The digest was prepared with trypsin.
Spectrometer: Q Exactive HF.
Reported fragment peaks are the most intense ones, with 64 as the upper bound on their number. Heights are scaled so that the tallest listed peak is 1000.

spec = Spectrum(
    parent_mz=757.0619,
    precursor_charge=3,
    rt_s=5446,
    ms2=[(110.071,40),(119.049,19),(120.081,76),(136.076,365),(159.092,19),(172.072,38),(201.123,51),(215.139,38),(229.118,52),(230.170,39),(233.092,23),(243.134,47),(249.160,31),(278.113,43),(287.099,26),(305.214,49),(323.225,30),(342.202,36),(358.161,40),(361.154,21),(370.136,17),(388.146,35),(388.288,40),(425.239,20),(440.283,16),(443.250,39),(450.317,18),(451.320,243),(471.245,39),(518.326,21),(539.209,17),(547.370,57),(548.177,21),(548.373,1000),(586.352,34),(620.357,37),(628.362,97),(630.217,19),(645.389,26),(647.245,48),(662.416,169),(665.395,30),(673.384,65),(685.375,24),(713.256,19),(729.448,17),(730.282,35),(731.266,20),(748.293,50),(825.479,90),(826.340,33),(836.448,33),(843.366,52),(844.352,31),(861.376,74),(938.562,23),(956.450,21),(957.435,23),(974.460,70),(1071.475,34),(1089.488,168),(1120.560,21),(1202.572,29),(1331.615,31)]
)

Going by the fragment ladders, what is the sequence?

The precursor at m/z 757.0619, charge 3+, has a neutral mass of 2268.164 Da.

Series: y; read from: C-terminus; start: water plus a proton (19.018):
y1 451.320: +432.302 = K(+304.21)
y2 548.373: +97.053 = P
y3 662.416: +114.043 = N
y4 825.479: +163.063 = Y
y5 938.562: +113.083 = L/I
What is left from the last y ion to MH+: 1330.61 = a stretch of undetermined residues

b ions in order from the N-terminus, measured from a proton (1.007):
b2 172.072: +171.065 = possibly G + N
b3 287.099: +115.027 = D
b4 388.146: +101.047 = T
b5 548.177: +160.031 = C(+57.02)
b6 647.245: +99.068 = V
b7 748.293: +101.048 = T
b8 861.376: +113.083 = L/I
b9 974.460: +113.084 = L/I
b10 1089.488: +115.028 = D
b11 1202.572: +113.084 = L/I
b12 1331.615: +129.043 = E

Putting the steps together: (171.065 Da)DTC[Carbamidomethyl]VTLLDLELYNPK[TMTpro]. This is not a full sequence. Any L could be I.

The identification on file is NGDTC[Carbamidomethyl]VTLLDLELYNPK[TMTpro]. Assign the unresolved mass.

NG weighs 171.064, for the gap of 171.065.
Calculated mass 2268.163 Da; observed 2268.164 Da.

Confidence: very strong, 99%
Explained peaks:
- immonium Y, 136.076
- b2, 172.072
- int(VT), 201.123
- int(TL), 215.139
- int(LD), 229.118
- int(LE), 243.134
- int(YN), 278.113
- b3, 287.099
- cleaved tag, 305.214
- int(LLD), 342.202
- int(DLE), 358.161
- int(TC[Carbamidomethyl]V), 361.154
- b4-H2O, 370.136
- b4, 388.146
- int(TLLD), 443.250
- y1, 451.320
- int(LDLE), 471.245
- b5, 548.177
- y2, 548.373
- b6-NH3, 630.217
- y3-NH3, 645.389
- b6, 647.245
- y3, 662.416
- b7-H2O, 730.282
- b7-NH3, 731.266
- b7, 748.293
- y4, 825.479
- b8-H2O, 843.366
- b8-NH3, 844.352
- b8, 861.376
- y5, 938.562
- b9-H2O, 956.450
- b9-NH3, 957.435
- b9, 974.460
- b10-H2O, 1071.475
- b10, 1089.488
- b11, 1202.572
- b12, 1331.615